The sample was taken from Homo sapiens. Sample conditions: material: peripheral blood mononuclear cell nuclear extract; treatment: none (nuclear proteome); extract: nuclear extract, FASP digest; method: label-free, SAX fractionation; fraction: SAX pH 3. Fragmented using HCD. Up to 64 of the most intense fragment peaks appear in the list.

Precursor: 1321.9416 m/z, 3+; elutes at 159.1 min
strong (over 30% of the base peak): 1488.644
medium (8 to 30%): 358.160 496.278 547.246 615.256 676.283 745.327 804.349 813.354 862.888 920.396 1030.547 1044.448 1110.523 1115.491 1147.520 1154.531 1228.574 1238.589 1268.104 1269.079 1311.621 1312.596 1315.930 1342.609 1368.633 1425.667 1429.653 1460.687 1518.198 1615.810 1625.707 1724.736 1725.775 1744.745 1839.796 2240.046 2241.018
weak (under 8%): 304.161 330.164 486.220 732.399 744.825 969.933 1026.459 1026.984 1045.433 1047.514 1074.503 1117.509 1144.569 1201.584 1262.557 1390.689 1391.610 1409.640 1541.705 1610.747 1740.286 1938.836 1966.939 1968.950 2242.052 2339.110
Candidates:
1. [Carbamyl]-SDLQEEGKNAINSPMSPALVDVHPEDTQLEENEER: 0.99
Modifications: carbamylation on the N-terminus
Molecular formula: C163H259N47O66S
Error: -1.2 ppm
Backbone bonds with an ion: 17 of 34
Protein match: Beta-parvin (PARVB, Q9HBI1)
Precursor neutral mass: 3962.803 Da
Residues the ladder does not order: S1-N9, P14-S16, P17-L19, T27-E30, N32-E33, E34-R35
Interpreted peaks:
304.161: y2
486.220: internal DLQE
496.278: internal PALVD
547.246: y4
676.283: y5
744.825: y12++
804.349: y13-H2O++
813.354: y13++
862.888: y14++
920.396: y15++
969.933: y16++
1044.448: b9
1110.523: y19++
1115.491: b10
1147.520: y9
1228.574: b11
1238.589: b23++
1262.557: y10
1315.930: parent-H2O+++
1342.609: b12
1368.633: y24++
1391.610: y11
1429.653: b13
1460.687: y26++
1488.644: y12
1625.707: y13
1839.796: y15
1938.836: y16
2240.046: b21
2339.110: b22